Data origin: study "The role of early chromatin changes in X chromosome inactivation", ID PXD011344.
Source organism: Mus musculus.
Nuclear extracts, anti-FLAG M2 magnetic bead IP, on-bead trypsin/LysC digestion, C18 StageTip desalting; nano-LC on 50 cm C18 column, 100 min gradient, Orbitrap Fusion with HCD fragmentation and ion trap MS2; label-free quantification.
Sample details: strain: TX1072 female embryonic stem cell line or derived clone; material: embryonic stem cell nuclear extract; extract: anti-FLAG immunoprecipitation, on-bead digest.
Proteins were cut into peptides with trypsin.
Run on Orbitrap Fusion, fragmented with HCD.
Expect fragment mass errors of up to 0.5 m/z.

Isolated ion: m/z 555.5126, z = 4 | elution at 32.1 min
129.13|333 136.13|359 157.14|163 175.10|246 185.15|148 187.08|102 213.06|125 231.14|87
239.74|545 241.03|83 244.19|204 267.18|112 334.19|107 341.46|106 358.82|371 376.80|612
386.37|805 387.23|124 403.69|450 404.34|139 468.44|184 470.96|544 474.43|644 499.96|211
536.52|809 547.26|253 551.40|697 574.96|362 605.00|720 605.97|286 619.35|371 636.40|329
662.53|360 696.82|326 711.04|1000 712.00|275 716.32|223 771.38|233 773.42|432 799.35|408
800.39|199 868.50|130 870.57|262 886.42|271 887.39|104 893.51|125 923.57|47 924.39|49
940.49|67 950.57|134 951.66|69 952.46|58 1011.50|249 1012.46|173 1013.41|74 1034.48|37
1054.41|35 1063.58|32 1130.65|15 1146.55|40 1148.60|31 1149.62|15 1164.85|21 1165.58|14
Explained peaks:
175.10: y1 +R
239.74: y3 2+ +FR
940.49: y7
470.96: y7 2+
536.52: y8 2+ +M
605.00: y9 2+ +H
403.69: y9 3+
662.53: y10 2+ +D
711.04: y11 2+ +P
474.43: y11 3+
696.82: y16 3+
636.40: b5
799.35: b6 +Y
1011.50: b8 +PD
1148.60: b9 +H
574.96: b9 2+
157.14: y1-H2O
923.57: y7-NH3
1054.41: y8-NH3
267.18: a2
771.38: a6
868.50: a7
551.40: prec-H2O 4+
136.13: immonium Y
800.39: b6 M+1
1012.46: b8 M+1
1149.62: b9 M+1
Best match: MYRQGYPDHMVFSEFRR 99%
PTMs: none | Molecular formula: C99H143N29O26S2 | Calculated mass: 2218.0200 Da | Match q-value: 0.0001 | Organism: Mus musculus | Residues whose order the peaks leave open: Y2-G5, V11-E14, F15-R16